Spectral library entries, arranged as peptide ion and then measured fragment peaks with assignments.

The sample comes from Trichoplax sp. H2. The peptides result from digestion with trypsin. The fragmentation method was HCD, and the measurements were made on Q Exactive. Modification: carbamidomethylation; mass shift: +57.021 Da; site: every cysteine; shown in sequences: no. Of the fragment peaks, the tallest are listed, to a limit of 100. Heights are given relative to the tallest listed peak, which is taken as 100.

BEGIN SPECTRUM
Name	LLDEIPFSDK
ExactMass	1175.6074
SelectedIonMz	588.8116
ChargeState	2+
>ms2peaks
84.05: 2 immonium E-H2O
84.08: 4 immonium K-NH3
86.09: 1
86.10: 100 immonium L/I
96.76: 2
120.08: 6 immonium F
129.10: 5 y1-H2O
130.09: 3 y1-NH3
136.08: 3
147.11: 6 y1
173.13: 3
187.14: 3
199.18: 74 a2
201.12: 6 internal LD-CO
215.14: 3 internal EI-CO
217.13: 3 internal PF-CO
227.17: 15 b2
229.12: 3 internal LD
243.13: 1 internal EI
245.08: 8 internal DE
245.13: 3 internal PF
262.14: 2 y2
332.16: 3 internal PFS
342.20: 5 b3
349.17: 7 y3
358.16: 8 internal LDE
425.24: 1
447.19: 6 internal PFSD
465.20: 1
471.25: 5 b4
496.24: 2 y4
570.36: 3
575.28: 2 y5-H2O
593.29: 35 y5
706.37: 7 y6
817.41: 1 y7-H2O
835.42: 5 y7
950.45: 20 y8
1063.51: 3
END SPECTRUM
Posterior probability: 0.99

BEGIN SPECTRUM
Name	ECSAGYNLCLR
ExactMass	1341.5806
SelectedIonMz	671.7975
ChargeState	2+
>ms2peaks
96.75: 15
102.06: 20 a1
110.07: 6
120.08: 16
129.07: 61
129.10: 31
130.09: 6
131.08: 6
133.04: 4 immonium C(cam)
136.08: 29 immonium Y
147.08: 25
147.11: 24
156.08: 3
157.06: 5
157.13: 12
158.09: 3 y1-NH3
159.08: 5
173.09: 4
175.12: 39 y1
179.05: 4
181.06: 12
183.11: 12
185.13: 11
185.16: 3
186.12: 4
190.05: 3
198.09: 4 internal SAG-H2O
199.07: 3
199.18: 5
200.14: 27
201.12: 12
213.16: 3
215.14: 5
216.10: 6 internal SAG
226.12: 4
227.18: 3
228.13: 13
229.12: 31
230.08: 11
231.10: 4
240.13: 4
243.11: 4
243.13: 4
244.07: 21
250.08: 18
257.12: 4
261.16: 10
262.09: 5 a2
268.09: 22
272.07: 29 b2-H2O
276.15: 3
288.20: 14 y2
290.08: 18 b2
298.14: 3
315.17: 4
325.15: 3
326.13: 3
341.09: 32
341.22: 12
343.13: 3
343.16: 100
359.10: 33 b3-H2O
362.20: 23
393.21: 6
396.15: 3
410.24: 3
411.22: 15
412.13: 15
428.25: 30
430.14: 15 b4-H2O
439.22: 11
448.23: 27 y3
456.24: 37
487.16: 12 b5-H2O
490.26: 5
524.30: 13
538.29: 3
541.33: 6
554.30: 5
555.31: 5
561.32: 22 y4
569.33: 6
590.32: 4
604.30: 21
605.30: 6
629.33: 3
654.39: 4
655.37: 4
658.32: 4
675.35: 66
774.41: 80
838.42: 26 y6
839.41: 4
870.44: 4
887.50: 55
895.44: 92 y7
966.48: 38 y8
1000.56: 12
1053.51: 63 y9
1229.63: 4
END SPECTRUM
Posterior probability: 0.99

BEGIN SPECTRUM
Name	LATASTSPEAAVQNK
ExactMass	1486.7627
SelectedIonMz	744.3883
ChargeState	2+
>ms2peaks
120.08: 23
129.10: 21 y1-H2O
130.09: 4 y1-NH3
133.04: 15
135.19: 3
136.08: 4
141.07: 4
145.10: 13 internal AT-CO
146.79: 4
147.11: 14 y1
157.13: 20 a2
173.09: 28 internal AT
185.09: 3 internal SP
185.13: 46 b2
185.88: 3
201.12: 5
217.10: 4
226.12: 15
228.13: 4
235.11: 4
242.11: 7 internal TAS-H2O
244.13: 5 y2-NH3
260.12: 5 internal TAS
261.15: 22 y2
263.10: 16
268.17: 25 b3-H2O
276.06: 5
280.11: 14
286.15: 4
286.18: 36 b3
298.14: 4 internal PEA
311.21: 15
313.15: 6
332.12: 9
337.19: 5
339.20: 28 b4-H2O
343.16: 5
348.79: 4
355.16: 4
355.20: 6
357.21: 4 b4
369.18: 8 internal PEAA
371.02: 4
371.20: 26 y7-H2O++
372.19: 18 y3-NH3
373.28: 4
389.21: 25 y3
399.23: 4
408.22: 6
408.28: 4
416.25: 5
423.13: 32
426.23: 8 b5-H2O
428.73: 9 y8++
438.24: 6
451.19: 6
459.73: 6
468.24: 7 internal PEAAV
485.27: 4
486.25: 7
488.28: 20 y4
501.23: 5
527.28: 5 b6-H2O
559.32: 18 y5
596.30: 7 internal PEAAVQ
597.30: 7
630.35: 9 y6
634.31: 6
643.32: 5 y13-H2O++
681.31: 5
821.41: 4
838.44: 5 y8-H2O
839.42: 5 y8-NH3
855.38: 5
856.45: 100 y8
918.45: 34
943.49: 43 y9
1044.53: 34 y10
1065.50: 6
1078.51: 4
1131.56: 46 y11
1202.60: 7 y12
1203.58: 7
END SPECTRUM
Posterior probability: 0.99